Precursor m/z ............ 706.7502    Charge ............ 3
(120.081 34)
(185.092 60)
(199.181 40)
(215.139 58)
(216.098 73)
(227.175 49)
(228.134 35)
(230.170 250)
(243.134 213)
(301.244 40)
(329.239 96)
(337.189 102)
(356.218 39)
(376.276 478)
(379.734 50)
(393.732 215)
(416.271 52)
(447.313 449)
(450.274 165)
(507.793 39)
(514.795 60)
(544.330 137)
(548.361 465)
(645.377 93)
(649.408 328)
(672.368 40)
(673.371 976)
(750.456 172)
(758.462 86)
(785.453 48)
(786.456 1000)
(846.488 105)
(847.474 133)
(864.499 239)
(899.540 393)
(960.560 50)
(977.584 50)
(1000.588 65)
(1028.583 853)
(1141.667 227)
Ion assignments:
| m/z | ion |
|---|---|
| 376.276 | y1+ |
| 447.313 | y2+ |
| 548.361 | y3+ |
| 649.408 | y4+ |
| 750.456 | y5+ |
| 864.499 | y6+ |
| 977.584 | y7+ |
| 329.239 | b1+ |
| 416.271 | b2+ |
| 544.330 | b3+ |
| 673.371 | b4+ |
| 786.456 | b5+ |
| 899.540 | b6+ |
| 1028.583 | b7+ |
| 1141.667 | b8+ |
| 846.488 | y6-H2O+ |
| 847.474 | y6-NH3+ |
| 960.560 | y7-NH3+ |
| 301.244 | a1+ |
| 645.377 | a4+ |
| 758.462 | a5+ |
| 1000.588 | a7+ |
| 199.181 | int. IL-CO |
| 215.139 | int. EI-CO |
| 216.098 | int. SQ |
| 227.175 | int. IL |
| 228.134 | int. LN |
| 243.134 | int. EI |
| 356.218 | int. EIL |
| 230.170 | whole tag |
First choice: (+229.16)-VSQEILELLNTTTAK(+229.16)
ID confidence: 0.99
Mods: a TMT 6/10/11-plex tag on the N-terminus and a TMT 6/10/11-plex tag on K15
Calculated monoisotopic mass: 2117.2349 Da
Precursor mass error: -2.9 ppm
Cleavages seen: 14 of 14
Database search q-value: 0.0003
Protein: N(6)-adenosine-methyltransferase catalytic subunit METTL3 (METTL3, Q86U44)
Species: Homo sapiens
Measured neutral mass: 2117.229 Da

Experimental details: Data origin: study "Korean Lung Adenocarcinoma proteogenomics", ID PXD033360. Sample origin: Homo sapiens. Peptides were generated by digestion with trypsin. Spectra from Q Exactive, fragmentation method HCD.